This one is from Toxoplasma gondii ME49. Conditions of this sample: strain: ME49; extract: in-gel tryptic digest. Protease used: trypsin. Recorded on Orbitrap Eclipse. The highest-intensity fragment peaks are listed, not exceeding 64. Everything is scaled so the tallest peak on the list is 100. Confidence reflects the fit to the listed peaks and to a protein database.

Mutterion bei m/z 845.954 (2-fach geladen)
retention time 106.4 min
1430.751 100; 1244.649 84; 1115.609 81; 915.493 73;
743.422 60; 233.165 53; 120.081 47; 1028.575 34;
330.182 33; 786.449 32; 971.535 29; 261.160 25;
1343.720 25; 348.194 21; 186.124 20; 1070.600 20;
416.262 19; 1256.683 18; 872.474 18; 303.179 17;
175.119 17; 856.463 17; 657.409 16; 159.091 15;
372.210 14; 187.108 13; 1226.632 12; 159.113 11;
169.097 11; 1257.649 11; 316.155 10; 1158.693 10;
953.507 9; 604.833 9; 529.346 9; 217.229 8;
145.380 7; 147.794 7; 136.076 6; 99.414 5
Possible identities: {"FISVESIEEQILQR": "confident"}
Elemental formula: C75H123N19O25
Calculated monoisotopic mass: 1689.8938 Da
Intensity explained: 73%
Bonds covered: 12 of 13
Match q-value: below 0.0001
Protein match: SWI2/SNF2 Brahma-like putative (TGME49_278440, S8GAJ1)
Residues the ladder does not order: F1-I2
Interpreted peaks:
120.081 → immonium F
159.113 → internal-SV-CO
169.097 → internal-SV-H2O
175.119 → y1
187.108 → internal-SV
233.165 → a2
261.160 → b2
303.179 → y2
330.182 → b3-H2O
348.194 → b3
416.262 → y3
529.346 → y4
657.409 → y5
786.449 → y6
915.493 → y7
1028.575 → y8
1115.609 → y9
1226.632 → y10-H2O
1244.649 → y10
1257.649 → b11-H2O
1343.720 → y11
1430.751 → y12
Probably co-isolated: NVPM[+15.9949]KEILQPLWVVEPPNFLR (3+), giving y6 743.422, y8 971.535, y9 1070.600, y10 1256.683